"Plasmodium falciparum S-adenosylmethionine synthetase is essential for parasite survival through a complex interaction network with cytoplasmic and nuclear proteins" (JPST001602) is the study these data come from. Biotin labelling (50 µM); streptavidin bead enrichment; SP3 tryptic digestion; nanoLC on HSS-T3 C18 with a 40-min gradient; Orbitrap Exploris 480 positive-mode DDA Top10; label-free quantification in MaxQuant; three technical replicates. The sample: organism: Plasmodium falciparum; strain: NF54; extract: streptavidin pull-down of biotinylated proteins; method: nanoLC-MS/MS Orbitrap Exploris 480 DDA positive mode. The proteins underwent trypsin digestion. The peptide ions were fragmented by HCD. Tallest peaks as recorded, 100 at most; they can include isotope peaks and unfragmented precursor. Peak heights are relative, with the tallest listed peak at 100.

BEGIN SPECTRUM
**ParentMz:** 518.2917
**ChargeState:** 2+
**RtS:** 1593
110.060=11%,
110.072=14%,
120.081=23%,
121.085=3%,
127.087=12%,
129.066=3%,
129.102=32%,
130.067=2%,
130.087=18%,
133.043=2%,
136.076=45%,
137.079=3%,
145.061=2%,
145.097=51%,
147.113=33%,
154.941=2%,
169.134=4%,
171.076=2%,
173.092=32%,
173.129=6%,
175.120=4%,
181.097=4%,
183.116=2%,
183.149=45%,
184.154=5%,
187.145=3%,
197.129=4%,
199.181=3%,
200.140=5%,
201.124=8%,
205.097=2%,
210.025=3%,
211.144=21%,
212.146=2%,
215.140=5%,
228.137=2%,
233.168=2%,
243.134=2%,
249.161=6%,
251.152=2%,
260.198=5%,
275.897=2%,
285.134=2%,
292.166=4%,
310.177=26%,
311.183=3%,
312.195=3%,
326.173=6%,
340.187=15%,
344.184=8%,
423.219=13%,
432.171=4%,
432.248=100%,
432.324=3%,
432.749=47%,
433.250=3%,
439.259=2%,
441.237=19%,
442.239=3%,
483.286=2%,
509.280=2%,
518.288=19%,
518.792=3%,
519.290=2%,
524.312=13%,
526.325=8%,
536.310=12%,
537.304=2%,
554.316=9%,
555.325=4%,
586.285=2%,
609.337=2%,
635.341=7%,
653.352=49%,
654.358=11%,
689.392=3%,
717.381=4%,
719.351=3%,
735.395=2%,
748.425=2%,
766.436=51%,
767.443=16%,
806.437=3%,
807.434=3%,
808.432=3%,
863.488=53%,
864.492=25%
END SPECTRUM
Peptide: ATPLETIYK
Confidence: confident, 99%
Modified residues: none | Chemical formula: C48H78N10O15 | Error: +3.9 ppm | Backbone bonds with an ion: 6 of 8 | Stretches of unproven order: A1-T2, T6-I7
Interpreted peaks: y7^2+ 432.248 | y7 863.488 | y6 766.436 | a2 145.097 | y5 653.352 | y7^2+ 13C 432.749 | internal PL-CO 183.149 | imm. Y 136.076 | y1 147.113 | y1-H2O 129.102 | b2 173.092 | y2 310.177 | y7 13C 864.492 | internal PL 211.144 | internal TPLE 441.237 | precursor^2+ 518.288 | y1-NH3 130.087 | y6 13C 767.443 | internal PLE 340.187 | y4 524.312 | y5 13C 654.358 | internal PLETI 554.316 | internal LET 344.184 | y5-H2O 635.341 | internal LET-H2O 326.173 | internal TI 215.140 | internal PL-CO 13C 184.154 | internal PLETIY 717.381 | internal TI-H2O 197.129 | y2-H2O 292.166 | internal PLETI 13C 555.325 | imm. Y 13C 137.079 | internal TPLE 13C 442.239 | y7^2+ 13C2 433.250 | y2 13C 311.183 | internal TI-CO 187.145 | precursor^2+ 13C 518.792 | precursor-H2O^2+ 509.280 | internal PL 13C 212.146 | internal LE 243.134 | precursor^2+ 13C2 519.290 | y6-H2O 748.425